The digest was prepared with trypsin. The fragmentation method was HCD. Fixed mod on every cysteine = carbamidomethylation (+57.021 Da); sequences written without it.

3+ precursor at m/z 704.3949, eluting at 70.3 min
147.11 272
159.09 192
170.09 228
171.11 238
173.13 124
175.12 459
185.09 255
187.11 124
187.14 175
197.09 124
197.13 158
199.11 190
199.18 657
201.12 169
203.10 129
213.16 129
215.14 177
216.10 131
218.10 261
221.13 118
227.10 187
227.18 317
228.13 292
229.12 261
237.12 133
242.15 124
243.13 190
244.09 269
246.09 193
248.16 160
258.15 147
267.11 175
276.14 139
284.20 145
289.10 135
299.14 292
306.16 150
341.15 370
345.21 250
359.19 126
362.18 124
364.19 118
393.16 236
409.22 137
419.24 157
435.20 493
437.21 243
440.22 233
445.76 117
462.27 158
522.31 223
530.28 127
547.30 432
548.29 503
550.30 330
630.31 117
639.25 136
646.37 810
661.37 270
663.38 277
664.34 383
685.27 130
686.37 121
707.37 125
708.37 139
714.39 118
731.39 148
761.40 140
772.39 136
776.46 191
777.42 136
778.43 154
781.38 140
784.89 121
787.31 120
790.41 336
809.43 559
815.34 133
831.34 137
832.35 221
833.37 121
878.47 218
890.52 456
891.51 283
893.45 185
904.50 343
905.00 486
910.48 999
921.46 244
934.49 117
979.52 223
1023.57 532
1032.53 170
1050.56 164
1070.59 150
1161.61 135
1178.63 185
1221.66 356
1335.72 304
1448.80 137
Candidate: LLGIEHINPTLTYVQLMR (near certain, 99%)
Mods: none
Calculated monoisotopic mass: 2110.1609 Da
Mass error: +0.9 ppm
Explained intensity: 35%
Annotation:
m/z 175.12: y1
m/z 199.18: a2
m/z 227.18: b2
m/z 284.20: b3
m/z 306.16: y2
m/z 364.19: int TYV
m/z 419.24: y3
m/z 437.21: int GIEH
m/z 445.76: b8(2+)
m/z 530.28: y4-NH3
m/z 547.30: y4
m/z 646.37: y5
m/z 663.38: b6
m/z 776.46: b7
m/z 809.43: y6
m/z 890.52: b8
m/z 893.45: y7-NH3
m/z 910.48: y7
m/z 934.49: y16-NH3(2+)
m/z 1023.57: y8
m/z 1070.59: b10-H2O
m/z 1221.66: y10
m/z 1335.72: y11
m/z 1448.80: y12
Likely also present: YYGGNEFIDQMELLCQK (3+), giving y1 147.11, y3 435.20, y4 548.29, y5 661.37, y6 790.41, b7 831.34, y7 921.46